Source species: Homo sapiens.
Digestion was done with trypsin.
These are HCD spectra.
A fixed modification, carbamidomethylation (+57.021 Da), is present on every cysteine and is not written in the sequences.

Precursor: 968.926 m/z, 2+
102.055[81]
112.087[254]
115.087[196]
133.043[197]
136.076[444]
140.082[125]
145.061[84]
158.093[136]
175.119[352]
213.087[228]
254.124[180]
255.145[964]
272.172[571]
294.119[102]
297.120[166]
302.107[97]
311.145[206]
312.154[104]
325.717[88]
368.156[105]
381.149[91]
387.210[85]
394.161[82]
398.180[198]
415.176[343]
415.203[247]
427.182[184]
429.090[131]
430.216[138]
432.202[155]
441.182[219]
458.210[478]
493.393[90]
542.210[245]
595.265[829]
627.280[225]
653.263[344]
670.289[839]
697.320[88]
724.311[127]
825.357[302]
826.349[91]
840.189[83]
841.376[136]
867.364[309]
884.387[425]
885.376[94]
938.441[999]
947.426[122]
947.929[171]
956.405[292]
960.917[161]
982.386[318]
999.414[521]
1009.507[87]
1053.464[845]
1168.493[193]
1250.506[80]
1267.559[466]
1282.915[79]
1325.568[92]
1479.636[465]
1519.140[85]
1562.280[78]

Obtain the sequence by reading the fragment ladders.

The uncharged mass of the precursor at m/z 968.926 (2+) is 1935.837 Da.

For the y series, read from the C-terminus and start from water plus a proton (19.018):
y1 175.119: +156.101 = R
y2 272.172: +97.053 = P
y3 432.202: +160.030 = C(+57.02)
y4 595.265: +163.063 = Y
y5 724.311: +129.046 = E
y6 825.357: +101.046 = T
y7 938.441: +113.084 = L/I
y8 1053.464: +115.023 = D
y9 1168.493: +115.029 = D
y10 1267.559: +99.066 = V
y12 1479.636: +212.077 = tentatively D + P, order unknown
Final y -> MH+: 457.21 = residues left unassigned

Here is the b series, read from the N-terminus and starting from a proton (1.007):
b? 302.107: +301.100 = tentatively D + W, order unknown
b? 458.210: +156.103 = R
b? 670.289: +212.079 = tentatively D + P, order unknown
b? 884.387: +214.098 = tentatively D + V, order unknown
b? 999.414: +115.027 = D

Partial sequence: <gap 301.100>R<gap 212.079>VDDLTEYCPR. Read L as L or I.

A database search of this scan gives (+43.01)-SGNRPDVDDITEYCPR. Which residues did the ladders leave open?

The gap of 301.100 is (+43.01)-SGN, calculated 301.102.
The gap of 212.079 is PD, calculated 212.080.
Whole peptide: calculated 1935.838 Da, measured 1935.837.

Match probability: 0.99
Peak assignments:
| m/z | ion |
|---|---|
| 102.055 | imm E |
| 112.087 | imm R-NH3 |
| 133.043 | imm C(cam) |
| 136.076 | imm Y |
| 158.093 | y1-NH3 |
| 175.119 | y1 |
| 213.087 | internal PD |
| 255.145 | y2-NH3 |
| 272.172 | y2 |
| 302.107 | b3 |
| 312.154 | internal PDV |
| 394.161 | internal TEY |
| 415.176 | y3-NH3 |
| 427.182 | internal PDVD |
| 430.216 | a4 |
| 432.202 | y3 |
| 441.182 | b4-NH3 |
| 458.210 | b4 |
| 542.210 | internal PDVDD |
| 595.265 | y4 |
| 653.263 | b6-NH3 |
| 670.289 | b6 |
| 724.311 | y5 |
| 825.357 | y6 |
| 867.364 | b8-NH3 |
| 884.387 | b8 |
| 938.441 | y7 |
| 982.386 | b9-NH3 |
| 999.414 | b9 |
| 1053.464 | y8 |
| 1168.493 | y9 |
| 1267.559 | y10 |
| 1325.568 | b12-NH3 |
| 1479.636 | y12 |